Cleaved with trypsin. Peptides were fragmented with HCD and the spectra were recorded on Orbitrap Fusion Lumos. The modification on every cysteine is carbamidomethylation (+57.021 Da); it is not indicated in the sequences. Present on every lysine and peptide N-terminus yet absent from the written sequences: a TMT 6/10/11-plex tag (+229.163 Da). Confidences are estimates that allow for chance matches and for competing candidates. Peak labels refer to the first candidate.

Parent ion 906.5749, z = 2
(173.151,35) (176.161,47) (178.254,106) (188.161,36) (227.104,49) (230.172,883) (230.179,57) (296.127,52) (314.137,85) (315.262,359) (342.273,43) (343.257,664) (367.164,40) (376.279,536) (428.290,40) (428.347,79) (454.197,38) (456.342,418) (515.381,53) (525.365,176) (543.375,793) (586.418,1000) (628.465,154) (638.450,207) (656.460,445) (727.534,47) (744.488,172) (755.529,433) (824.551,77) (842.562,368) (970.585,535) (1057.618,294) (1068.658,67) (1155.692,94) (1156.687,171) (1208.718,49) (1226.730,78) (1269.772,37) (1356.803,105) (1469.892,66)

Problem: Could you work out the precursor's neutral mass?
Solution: That works out to 1811.135 Da: (m/z − 1.00728) × 2.

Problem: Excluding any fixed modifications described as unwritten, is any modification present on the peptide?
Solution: No reportable modification.

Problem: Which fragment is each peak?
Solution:
- y1, 376.279
- y3, 586.418
- y5, 744.488
- y7, 970.585
- y8, 1057.618
- y9, 1156.687
- y10, 1269.772
- y11, 1356.803
- y12, 1469.892
- b1, 343.257
- b2, 456.342
- b3, 543.375
- b4, 656.460
- b5, 755.529
- b6, 842.562
- b8, 1068.658
- b9, 1155.692
- b10, 1226.730
- b3-18, 525.365
- b4-18, 638.450
- b6-18, 824.551
- b10-18, 1208.718
- a1, 315.262
- a2, 428.347
- a3, 515.381
- a4, 628.465
- a5, 727.534
- int PE, 227.104
- int SPE-18, 296.127
- int SPE, 314.137
- intact tag, 230.172

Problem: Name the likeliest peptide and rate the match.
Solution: IISIVSPESAPIK
Confidence: 0.99